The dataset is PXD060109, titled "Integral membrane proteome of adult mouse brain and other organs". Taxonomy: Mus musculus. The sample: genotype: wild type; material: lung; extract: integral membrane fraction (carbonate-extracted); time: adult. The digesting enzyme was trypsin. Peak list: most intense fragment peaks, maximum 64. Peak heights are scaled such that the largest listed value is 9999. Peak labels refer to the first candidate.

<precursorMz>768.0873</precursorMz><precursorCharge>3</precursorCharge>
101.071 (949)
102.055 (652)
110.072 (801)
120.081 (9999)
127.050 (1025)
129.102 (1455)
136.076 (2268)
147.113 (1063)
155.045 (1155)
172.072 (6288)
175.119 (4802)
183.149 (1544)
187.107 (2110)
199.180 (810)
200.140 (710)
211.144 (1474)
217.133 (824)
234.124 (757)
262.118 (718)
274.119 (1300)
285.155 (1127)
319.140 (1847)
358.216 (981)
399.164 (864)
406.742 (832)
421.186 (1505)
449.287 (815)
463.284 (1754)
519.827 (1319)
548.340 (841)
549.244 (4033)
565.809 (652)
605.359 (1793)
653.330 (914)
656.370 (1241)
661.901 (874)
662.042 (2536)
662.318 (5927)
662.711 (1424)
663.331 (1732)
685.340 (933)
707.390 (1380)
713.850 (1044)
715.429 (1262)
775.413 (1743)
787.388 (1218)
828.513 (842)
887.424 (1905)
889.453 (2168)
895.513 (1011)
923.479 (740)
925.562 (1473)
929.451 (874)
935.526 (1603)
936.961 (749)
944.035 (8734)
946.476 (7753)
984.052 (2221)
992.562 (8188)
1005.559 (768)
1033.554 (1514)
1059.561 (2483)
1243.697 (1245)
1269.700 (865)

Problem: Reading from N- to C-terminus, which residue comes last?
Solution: Arginine, R.

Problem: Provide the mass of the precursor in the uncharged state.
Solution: With 1.00728 as the proton mass, (m/z − 1.00728) × 3 = 2301.240 Da.

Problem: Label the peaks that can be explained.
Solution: 175.119 -> y1, 421.186 -> y3, 549.244 -> y4, 775.413 -> y6, 889.453 -> y7, 946.476 -> y8, 1059.561 -> y9, 1269.700 -> y11, 895.513 -> y16²⁺, 944.035 -> y17²⁺, 992.562 -> y18²⁺, 662.042 -> y18³⁺, 172.072 -> b2, 319.140 -> b3, 1033.554 -> b10, 565.809 -> b11²⁺, 1243.697 -> b12, 929.451 -> y8-NH3, 935.526 -> y17-NH3²⁺, 984.052 -> y18-NH3²⁺, 155.045 -> b2-NH3, 399.164 -> b4-NH3, 1005.559 -> a10, 183.149 -> int PL-CO, 211.144 -> int PL, 234.124 -> int NF-CO, 262.118 -> int NF, 285.155 -> int LGN, 101.071 -> imm Q, 120.081 -> imm F

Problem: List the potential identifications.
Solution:
#1 GNFPPGPRPLPLLGNLLQMDR | 99%